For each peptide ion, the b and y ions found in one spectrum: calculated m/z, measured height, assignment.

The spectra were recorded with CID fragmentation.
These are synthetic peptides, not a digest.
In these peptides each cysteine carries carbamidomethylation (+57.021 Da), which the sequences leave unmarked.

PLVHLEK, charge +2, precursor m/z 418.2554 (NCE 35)
147.113 70 y1
211.144 290 b2
276.155 50 y2
310.213 60 b3
313.187 20 y5++
345.203 50 b6++
369.729 50 y6++
389.239 120 y3
447.271 80 b4
526.298 260 y4
560.355 100 b5
625.367 999 y5
689.398 270 b6
738.451 240 y6

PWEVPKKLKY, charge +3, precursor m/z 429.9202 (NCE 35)
182.081 244 y1
276.181 74 y4++
284.139 340 b2
310.176 64 y2
340.229 21 y5++
388.755 340 y6++
413.182 287 b3
423.260 96 y3
438.289 191 y7++
489.792 85 b8++
502.811 414 y8++
512.250 234 b4
551.355 213 y4
553.840 563 b9++
595.850 999 y9++
609.303 74 b5
679.450 53 y5
737.398 21 b6
776.503 149 y6
865.493 11 b7
875.571 43 y7
978.577 32 b8

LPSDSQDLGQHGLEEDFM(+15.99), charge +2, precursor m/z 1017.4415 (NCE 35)
313.122 115 y2
413.203 115 b4
428.149 51 y3
500.235 38 b5
557.191 90 y4
618.286 26 b12++
628.294 77 b6
646.285 26 y11++
674.828 51 b13++
686.234 51 y5
739.350 128 b14++
743.321 461 b7
799.318 38 y6
803.871 192 b15++
811.344 51 y14++
856.405 269 b8
861.384 999 b16++
868.857 38 y15++
912.373 179 y16++
913.426 64 b9
934.919 602 b17++
960.899 512 y17++
993.398 269 y8
1041.485 77 b10
1121.457 26 y9
1178.544 743 b11
1235.565 77 b12
1291.562 474 y11
1348.649 256 b13
1406.589 128 y12
1477.692 230 b14
1534.648 13 y13
1606.734 141 b15
1621.680 141 y14
1721.761 179 b16
1736.707 38 y15
1823.739 51 y16
1868.830 26 b17

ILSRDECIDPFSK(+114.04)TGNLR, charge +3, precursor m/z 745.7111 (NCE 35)
288.203 20 y2
314.207 10 b3
357.693 10 b6++
401.730 20 y6++
402.246 20 y3
445.246 60 y7++
459.267 90 y4
470.309 10 b4
518.780 20 y8++
551.763 60 b9++
560.315 200 y5
567.307 999 y9++
585.336 30 b5
600.290 10 b10++
624.820 90 y10++
673.824 40 b11++
681.362 30 y11++
714.378 50 b6
717.340 100 b12++
761.378 10 y12++
802.453 90 y6
825.899 20 y13++
838.409 140 b13++
874.409 50 b7
883.412 10 y14++
888.933 20 b14++
889.485 240 y7
917.444 20 b15++
961.463 30 y15++
974.465 20 b16++
987.493 120 b8
1004.979 30 y16++
1031.007 30 b17++
1036.553 50 y8
1102.520 549 b9
1133.606 110 y9
1248.633 30 y10
1346.641 30 b11

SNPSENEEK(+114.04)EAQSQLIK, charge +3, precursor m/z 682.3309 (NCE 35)
202.082 32 b2
373.281 11 y3
501.340 11 y4
565.241 11 b9++
579.828 32 y9++
588.372 43 y5
629.253 11 b6
629.763 21 b10++
644.349 21 y10++
665.281 43 b11++
716.430 64 y6
729.311 11 b12++
765.892 54 y12++
787.467 43 y7
830.413 32 y13++
873.929 43 y14++
893.398 21 b15++
916.510 21 y8
922.455 999 y15++
949.940 21 b16++